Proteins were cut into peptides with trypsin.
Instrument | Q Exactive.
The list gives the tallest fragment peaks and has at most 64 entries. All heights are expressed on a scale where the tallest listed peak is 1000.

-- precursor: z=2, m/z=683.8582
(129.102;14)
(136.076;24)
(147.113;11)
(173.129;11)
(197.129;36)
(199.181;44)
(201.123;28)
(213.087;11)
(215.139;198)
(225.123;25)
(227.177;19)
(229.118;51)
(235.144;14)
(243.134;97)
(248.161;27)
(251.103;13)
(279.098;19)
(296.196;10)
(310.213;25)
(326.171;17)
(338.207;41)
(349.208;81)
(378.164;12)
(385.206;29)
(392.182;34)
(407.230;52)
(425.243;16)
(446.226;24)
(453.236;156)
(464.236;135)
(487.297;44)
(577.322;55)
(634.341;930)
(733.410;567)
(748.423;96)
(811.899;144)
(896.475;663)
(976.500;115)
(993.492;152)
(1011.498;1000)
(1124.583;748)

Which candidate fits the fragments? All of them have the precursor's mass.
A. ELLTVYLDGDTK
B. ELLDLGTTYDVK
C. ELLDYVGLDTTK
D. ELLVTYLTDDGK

Selected: C, ELLDYVGLDTTK. Matched b and y ions stand at 5 for A, 5 for B, 11 for C and 4 for D.

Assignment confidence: 99%
Fragment matches:
y1-H2O	129.102
imm(Y)	136.076
y1	147.113
internal LL-CO	199.181
internal LD-CO	201.123
a2	215.139
b2-H2O	225.123
internal LL	227.177
internal LD	229.118
b2	243.134
y2	248.161
internal DY-CO	251.103
internal DY	279.098
b3-H2O	338.207
y3	349.208
internal DYV	378.164
internal VGLD	385.206
internal LDY	392.182
y4-H2O	446.226
b4-H2O	453.236
y4	464.236
y5	577.322
y6	634.341
y7	733.410
y8	896.475
y9-H2O	993.492
y9	1011.498
y10	1124.583